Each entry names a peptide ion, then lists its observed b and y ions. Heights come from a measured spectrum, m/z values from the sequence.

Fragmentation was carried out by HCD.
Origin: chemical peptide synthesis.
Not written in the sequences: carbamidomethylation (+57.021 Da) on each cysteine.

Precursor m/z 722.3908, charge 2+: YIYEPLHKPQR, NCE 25
175.119,6 y1
277.155,33 b2
333.196,1 y5(2+)
400.230,36 y3
438.264,34 y7(2+)
440.218,19 b3
502.785,12 y8(2+)
528.325,24 y4
569.261,22 b4
584.317,81 y9(2+)
640.859,12 y10(2+)
665.384,13 y5
666.313,1 b5
778.468,5 y6
779.397,3 b6
875.521,100 y7
916.456,11 b7
1004.564,14 y8
1044.551,22 b8
1167.627,39 y9
1269.663,4 b10

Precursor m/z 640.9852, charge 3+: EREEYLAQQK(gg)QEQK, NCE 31
147.113,24 y1
272.622,1 b4(2+)
275.171,17 y2
286.151,3 b2
354.153,5 b5(2+)
387.709,7 y5(2+)
404.214,13 y3
410.695,15 b6(2+)
415.194,3 b3
446.214,16 b7(2+)
451.738,6 y6(2+)
510.243,5 b8(2+)
515.767,8 y7(2+)
532.273,31 y4
544.236,32 b4
551.286,13 y8(2+)
574.273,3 b9(2+)
607.828,2 y9(2+)
695.341,7 b10(2+)
707.299,100 b5
759.371,4 b11(2+)
774.410,47 y5
820.384,88 b6
823.892,4 b12(2+)
887.921,3 b13(2+)
891.421,75 b7
902.469,33 y6
1019.479,25 b8
1030.528,16 y7
1101.565,12 y8
1147.538,12 b9

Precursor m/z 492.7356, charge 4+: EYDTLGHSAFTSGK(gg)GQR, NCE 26
175.119,15 y1
301.672,14 y4(2+)
303.178,5 y2
330.183,17 y5(2+)
360.199,46 y3
373.699,27 y6(2+)
424.223,23 y7(2+)
430.550,22 y11(3+)
449.557,86 y12(3+)
487.252,81 y13(3+)
497.757,13 y8(2+)
520.934,73 y14(3+)
559.276,100 y15(3+)
576.791,11 y10(2+)
602.337,8 y4
613.631,11 y16(3+)
645.321,17 y11(2+)
659.358,31 y5
673.832,33 y12(2+)
730.374,15 y13(2+)
746.390,32 y6
847.438,14 y7

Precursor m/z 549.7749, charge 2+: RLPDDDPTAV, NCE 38
118.086,11 y1
189.123,12 y2
270.192,8 b2
387.224,1 y4
405.193,2 b7(2+)
482.272,9 b4
597.299,23 b5
712.326,100 b6
809.379,3 b7
910.427,8 b8
981.464,4 b9

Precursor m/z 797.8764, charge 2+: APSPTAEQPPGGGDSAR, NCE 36
169.097,10 b2
175.119,5 y1
246.156,1 y2
256.129,6 b3
333.188,21 y3
353.182,2 b4
358.670,3 y8(2+)
407.196,8 y9(2+)
454.230,3 b5
505.237,1 y5
525.267,2 b6
562.258,3 y6
619.279,9 y7
654.309,3 b7
670.315,3 y14(2+)
716.332,20 y8
782.368,3 b8
813.385,100 y9
941.444,14 y10
1070.486,15 y11
1141.523,11 y12
1242.571,7 y13
1339.624,10 y14
1426.656,11 y15

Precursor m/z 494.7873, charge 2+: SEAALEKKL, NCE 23
132.102,9 y1
217.082,100 b2
260.197,17 y2
288.119,49 b3
315.713,1 y5(2+)
351.231,4 y6(2+)
359.156,26 b4
386.750,76 y7(2+)
388.292,30 y3
429.240,25 b8(2+)
451.271,15 y8(2+)
472.240,9 b5
517.334,19 y4
601.283,12 b6
630.419,23 y5
701.456,26 y6
729.378,3 b7
772.493,55 y7
857.473,7 b8

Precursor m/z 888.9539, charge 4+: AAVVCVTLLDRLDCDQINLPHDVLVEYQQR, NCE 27
143.081,15 b2
175.119,8 y1
242.150,75 b3
341.218,23 b4
431.236,2 y3
501.249,12 b5
594.299,10 y4
600.317,4 b6
643.828,6 y10(2+)
692.354,38 y11(2+)
723.342,10 y5
748.896,8 y12(2+)
805.918,8 y13(2+)
822.410,12 y6
837.752,4 y20(3+)
862.460,2 y14(2+)
876.094,15 y21(3+)
913.789,19 y22(3+)
915.448,4 b16(2+)
926.489,6 y15(2+)
935.495,12 y7
951.484,15 y23(3+)
984.003,4 y16(2+)
985.166,67 y24(3+)
1018.189,54 y25(3+)
1034.563,10 y8
1041.526,4 b27(3+)
1064.018,6 y17(2+)
1071.532,100 y26(3+)
1104.555,81 y27(3+)
1121.531,4 y18(2+)
1137.578,10 y28(3+)
1149.590,10 y9
1178.073,2 y19(2+)
1383.702,21 y11
1561.786,2 b27(2+)
1610.828,4 y13
1829.888,2 b16

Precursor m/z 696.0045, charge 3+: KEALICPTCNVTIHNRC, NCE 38
179.048,100 y1
258.145,9 b2
293.629,8 y4(2+)
335.150,8 y2
442.266,5 b4
449.193,12 y3
555.350,8 b5
586.251,19 y4
587.266,3 y9(2+)
699.336,13 y5
715.381,8 b6
766.332,3 y12(2+)
800.383,25 y6
819.411,5 b14(2+)
899.452,8 y7
979.456,9 y16(2+)
1013.495,5 y8
1173.525,4 y9
1371.626,9 y11

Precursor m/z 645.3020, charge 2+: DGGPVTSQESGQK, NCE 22
147.113,9 y1
173.056,2 b2
230.077,6 b3
275.171,2 y2
327.130,8 b4
332.193,10 y3
419.225,15 y4
426.198,39 b5
482.241,2 y9(2+)
527.246,33 b6
530.767,100 y10(2+)
548.267,11 y5
559.278,50 y11(2+)
587.789,7 y12(2+)
614.278,5 b7
676.326,13 y6
742.337,4 b8
763.358,62 y7
864.406,74 y8
871.379,6 b9
958.411,3 b10
963.474,6 y9
1060.527,5 y10
1143.491,5 b12

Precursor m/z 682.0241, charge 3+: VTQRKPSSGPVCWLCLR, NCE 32
175.119,24 y1
201.123,16 b2
288.203,6 y2
355.719,2 b6(2+)
448.234,25 y3
454.217,8 y6(2+)
471.262,10 b9(2+)
485.283,6 b4
519.788,8 b10(2+)
552.278,16 y8(2+)
561.318,41 y4
569.322,14 b11(2+)
580.789,4 y9(2+)
613.378,16 b5
649.338,24 b12(2+)
716.347,6 y12(2+)
742.377,4 b13(2+)
747.397,61 y5
780.395,4 y13(2+)
797.463,2 b7
798.919,4 b14(2+)
858.445,6 y14(2+)
878.935,2 b15(2+)
884.495,6 b8
907.428,100 y6
922.475,20 y15(2+)
935.477,4 b16(2+)
941.516,27 b9
972.998,20 y16(2+)
1006.496,27 y7
1038.569,4 b10
1103.549,16 y8
1137.637,6 b11
1160.570,12 y9
1247.602,8 y10
1334.634,4 y11